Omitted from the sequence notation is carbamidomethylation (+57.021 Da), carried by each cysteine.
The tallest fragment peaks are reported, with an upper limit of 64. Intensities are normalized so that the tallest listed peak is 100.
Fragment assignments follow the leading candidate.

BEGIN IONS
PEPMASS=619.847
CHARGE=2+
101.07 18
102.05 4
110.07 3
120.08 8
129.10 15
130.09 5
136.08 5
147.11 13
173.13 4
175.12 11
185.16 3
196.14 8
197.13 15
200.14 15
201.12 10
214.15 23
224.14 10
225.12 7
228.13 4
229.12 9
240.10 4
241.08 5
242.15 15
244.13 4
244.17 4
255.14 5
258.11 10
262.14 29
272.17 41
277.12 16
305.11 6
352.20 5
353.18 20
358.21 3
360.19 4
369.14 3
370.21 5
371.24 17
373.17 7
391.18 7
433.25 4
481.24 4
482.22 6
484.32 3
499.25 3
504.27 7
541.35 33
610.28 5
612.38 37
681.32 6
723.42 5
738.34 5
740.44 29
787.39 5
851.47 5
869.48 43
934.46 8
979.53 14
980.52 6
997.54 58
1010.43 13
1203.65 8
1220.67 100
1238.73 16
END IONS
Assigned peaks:
997.54	y9
869.48	y8
272.17	y2
612.38	y6
541.35	y5
740.44	y7
214.15	a2
353.18	b3-NH3
101.07	a1
371.24	y3
197.13	VP internal
242.15	b2
979.53	y9-H2O
175.12	y1
258.11	QE internal
224.14	b2-H2O
225.12	b2-NH3
980.52	y9-NH3
681.32	b6-NH3
482.22	b4-NH3
352.20	b3-H2O
851.47	y8-H2O
370.21	b3
610.28	b5-NH3
738.34	b7-NH3
723.42	y7-NH3
255.14	y2-NH3
240.10	QE-H2O internal
102.05	E immonium
481.24	b4-H2O
484.32	y4
499.25	b4
Top candidate: QLQEQAGLVPR (99%)
Modified residues: none; Molecular formula: C53H91N17O17; Calculated mass: 1237.6779 Da; Explained intensity: 57%; Cleavages seen: 9 of 10; Precursor neutral mass: 1237.679 Da

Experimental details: Material from Nicotiana benthamiana was analysed. The sample: material: leaf nuclear fractions and isolated Cajal bodies; extract: fluorescence-activated sorted nuclei and particles, crosslink reversed; method: label-free, Orbitrap Exploris 480, top20 HCD; pooled peak list. The protein sample was treated with trypsin for digestion. Multiply charged fragments may be listed at their singly charged m/z, since the data were charge-deconvoluted.